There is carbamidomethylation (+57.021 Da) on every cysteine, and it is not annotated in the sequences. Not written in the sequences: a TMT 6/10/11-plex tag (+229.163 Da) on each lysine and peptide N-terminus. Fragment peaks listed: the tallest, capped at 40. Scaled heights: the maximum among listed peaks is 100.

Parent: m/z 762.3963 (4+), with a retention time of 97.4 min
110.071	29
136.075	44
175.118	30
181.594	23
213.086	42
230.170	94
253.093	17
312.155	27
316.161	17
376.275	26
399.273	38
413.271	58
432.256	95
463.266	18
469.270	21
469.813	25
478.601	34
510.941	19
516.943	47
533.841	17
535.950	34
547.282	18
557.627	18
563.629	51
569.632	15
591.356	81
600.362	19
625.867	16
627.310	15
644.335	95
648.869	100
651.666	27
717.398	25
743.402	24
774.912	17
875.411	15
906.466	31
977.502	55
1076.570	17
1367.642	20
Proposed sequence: KTHIQDN[+0.9840]HDGTYTVAYVPDVTGR
Confidence: secure
Molecular formula: C128[13C]8H210N34[15N]2O43 | Theoretical neutral mass: 3045.5562 Da | Intensity explained: 78% | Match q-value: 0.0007 | Protein's organism: Sus scrofa | Stretches of unproven order: K1-H3, Y12-T13, V20-G22
Fragment assignments: immonium H at 110.071; immonium Y at 136.075; y1 at 175.118; internal-PD at 213.086; whole tag at 230.170; internal-N[+0.9840]H at 253.093; internal-VPD at 312.155; y3-NH3 at 316.161; b3^2 at 413.271; y4 at 432.256; b4^2 at 469.813; b8^3 at 478.601; b9^3 at 516.943; b5^2 at 533.841; b10^3 at 535.950; y5 at 547.282; b11^3 at 569.632; b6^2 at 591.356; y6-NH3 at 627.310; y6 at 644.335; b7^2 at 648.869; b8^2 at 717.398; y7 at 743.402; b9^2 at 774.912; y8 at 906.466; y9 at 977.502; y10 at 1076.570

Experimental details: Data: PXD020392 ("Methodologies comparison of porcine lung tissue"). The sample comes from Sus scrofa domesticus. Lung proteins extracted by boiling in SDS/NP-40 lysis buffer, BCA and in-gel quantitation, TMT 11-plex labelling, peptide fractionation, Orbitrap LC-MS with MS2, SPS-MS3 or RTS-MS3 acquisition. Sample details: material: lung tissue; tmt mix: control and hydrogen sulfide inhalation lung samples; fraction: fraction 4. The proteins had been digested by trypsin. Instrument: Orbitrap Fusion Lumos (fragmentation by HCD).